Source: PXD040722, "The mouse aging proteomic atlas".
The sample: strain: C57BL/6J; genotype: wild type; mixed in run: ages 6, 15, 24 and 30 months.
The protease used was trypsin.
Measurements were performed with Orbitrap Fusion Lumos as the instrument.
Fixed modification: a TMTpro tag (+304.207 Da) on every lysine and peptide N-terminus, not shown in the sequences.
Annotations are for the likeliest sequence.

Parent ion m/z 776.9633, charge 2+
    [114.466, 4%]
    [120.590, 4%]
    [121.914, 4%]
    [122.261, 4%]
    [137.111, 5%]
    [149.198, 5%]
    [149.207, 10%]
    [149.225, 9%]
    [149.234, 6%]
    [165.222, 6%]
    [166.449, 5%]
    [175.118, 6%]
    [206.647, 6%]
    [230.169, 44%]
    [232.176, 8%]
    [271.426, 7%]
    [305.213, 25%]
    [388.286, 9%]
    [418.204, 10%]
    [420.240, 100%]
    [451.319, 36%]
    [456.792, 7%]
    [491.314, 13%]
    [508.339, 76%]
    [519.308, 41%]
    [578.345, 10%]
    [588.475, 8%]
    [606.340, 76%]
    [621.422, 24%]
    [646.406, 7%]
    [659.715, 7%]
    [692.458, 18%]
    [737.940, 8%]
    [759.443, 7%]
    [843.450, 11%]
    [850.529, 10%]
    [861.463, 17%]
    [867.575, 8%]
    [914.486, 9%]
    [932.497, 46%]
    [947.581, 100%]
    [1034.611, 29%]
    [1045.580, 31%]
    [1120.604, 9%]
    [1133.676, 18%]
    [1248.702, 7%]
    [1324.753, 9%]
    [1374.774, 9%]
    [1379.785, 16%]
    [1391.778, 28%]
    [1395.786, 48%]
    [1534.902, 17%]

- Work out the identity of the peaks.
  451.319 y1, 508.339 y2, 621.422 y3, 692.458 y4, 850.529 y6, 947.581 y7, 1034.611 y8, 1133.676 y9, 420.240 b1, 519.308 b2, 606.340 b3, 861.463 b6, 932.497 b7, 1045.580 b8, 843.450 b6-H2O, 914.486 b7-H2O, 491.314 a2, 578.345 a3, 305.213 whole tag

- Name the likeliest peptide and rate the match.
  DVSPGTAIGK - 99%

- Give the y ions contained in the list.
  y1, y2, y3, y4, y6, y7, y8 and y9.